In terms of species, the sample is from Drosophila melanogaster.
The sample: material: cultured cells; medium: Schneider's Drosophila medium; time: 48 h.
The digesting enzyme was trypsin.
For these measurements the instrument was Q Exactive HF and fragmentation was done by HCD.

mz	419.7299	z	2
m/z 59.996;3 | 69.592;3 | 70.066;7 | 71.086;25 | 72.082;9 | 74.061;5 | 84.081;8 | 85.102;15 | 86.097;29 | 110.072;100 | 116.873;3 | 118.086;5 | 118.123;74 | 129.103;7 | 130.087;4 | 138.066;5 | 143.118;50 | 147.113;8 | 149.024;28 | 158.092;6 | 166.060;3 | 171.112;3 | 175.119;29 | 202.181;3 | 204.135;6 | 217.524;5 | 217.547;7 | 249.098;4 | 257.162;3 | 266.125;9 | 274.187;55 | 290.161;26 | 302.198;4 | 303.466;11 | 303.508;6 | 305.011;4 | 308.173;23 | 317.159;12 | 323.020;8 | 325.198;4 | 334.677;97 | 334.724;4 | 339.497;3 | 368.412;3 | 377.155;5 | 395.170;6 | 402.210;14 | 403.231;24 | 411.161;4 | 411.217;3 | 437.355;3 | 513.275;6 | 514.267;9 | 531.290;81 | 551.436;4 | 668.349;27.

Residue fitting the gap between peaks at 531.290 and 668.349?
For a gap of 137.059, the match is histidine (H), with residue mass 137.059.

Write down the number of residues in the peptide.
It contains 7 residues.

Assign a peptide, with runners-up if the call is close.
GLHQEVR
Est. probability: 0.99

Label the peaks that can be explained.
72.08 [immonium V], 86.10 [immonium L/I], 110.07 [immonium H], 143.12 [a2], 158.09 [y1-NH3], 171.11 [b2], 175.12 [y1], 257.16 [y2-NH3], 266.13 [HQ internal], 274.19 [y2], 290.16 [b3-H2O], 308.17 [b3], 334.68 [y5++], 377.16 [HQE-H2O internal], 395.17 [HQE internal], 403.23 [y3], 411.22 [precursor-NH3++], 513.28 [y4-H2O], 514.27 [y4-NH3], 531.29 [y4], 668.35 [y5]

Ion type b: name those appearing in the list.
b2 and b3.